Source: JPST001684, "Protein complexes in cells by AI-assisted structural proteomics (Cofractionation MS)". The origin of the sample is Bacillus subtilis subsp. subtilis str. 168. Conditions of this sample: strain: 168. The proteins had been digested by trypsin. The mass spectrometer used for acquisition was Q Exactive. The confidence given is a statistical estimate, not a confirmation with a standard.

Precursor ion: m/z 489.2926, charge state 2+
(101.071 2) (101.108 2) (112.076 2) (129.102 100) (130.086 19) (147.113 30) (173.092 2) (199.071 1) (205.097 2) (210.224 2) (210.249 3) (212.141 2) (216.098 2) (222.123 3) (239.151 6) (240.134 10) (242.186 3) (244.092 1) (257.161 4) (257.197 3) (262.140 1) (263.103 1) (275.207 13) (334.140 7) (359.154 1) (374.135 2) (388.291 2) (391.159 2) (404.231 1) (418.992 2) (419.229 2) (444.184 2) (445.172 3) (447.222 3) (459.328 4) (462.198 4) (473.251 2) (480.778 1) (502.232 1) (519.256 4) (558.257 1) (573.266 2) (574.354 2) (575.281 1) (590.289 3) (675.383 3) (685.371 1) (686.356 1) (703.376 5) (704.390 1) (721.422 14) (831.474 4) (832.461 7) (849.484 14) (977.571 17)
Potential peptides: {"KQFDAIKK": "high"}
Formula: C45H76N12O12
Precursor error: +0.1 ppm
Explained intensity: 89%
Bonds covered: 7 of 7
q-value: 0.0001
Taxon: Bacillus subtilis
Measured neutral mass: 976.571 Da
Order not fixed by the main ion series: none
Identified fragments:
- 147.113: y(1)
- 275.207: y(2)
- 388.291: y(3)
- 459.328: y(4)
- 574.354: y(5)
- 721.422: y(6)
- 849.484: y(7)
- 257.161: b(2)
- 404.231: b(3)
- 519.256: b(4)
- 590.289: b(5)
- 703.376: b(6)
- 831.474: b(7)
- 129.102: y(1)-H2O
- 130.086: y(1)-NH3
- 257.197: y(2)-H2O
- 704.390: y(6)-NH3
- 832.461: y(7)-NH3
- 239.151: b(2)-H2O
- 240.134: b(2)-NH3
- 502.232: b(4)-NH3
- 573.266: b(5)-NH3
- 685.371: b(6)-H2O
- 686.356: b(6)-NH3
- 101.108: a(1)
- 675.383: a(6)
- 480.778: parent-NH3^2+
- 977.571: parent
- 242.186: int(IK)
- 263.103: int(FD)
- 334.140: int(FDA)
- 391.159: int(QFD)
- 447.222: int(FDAI)
- 462.198: int(QFDA)
- 101.071: imm Q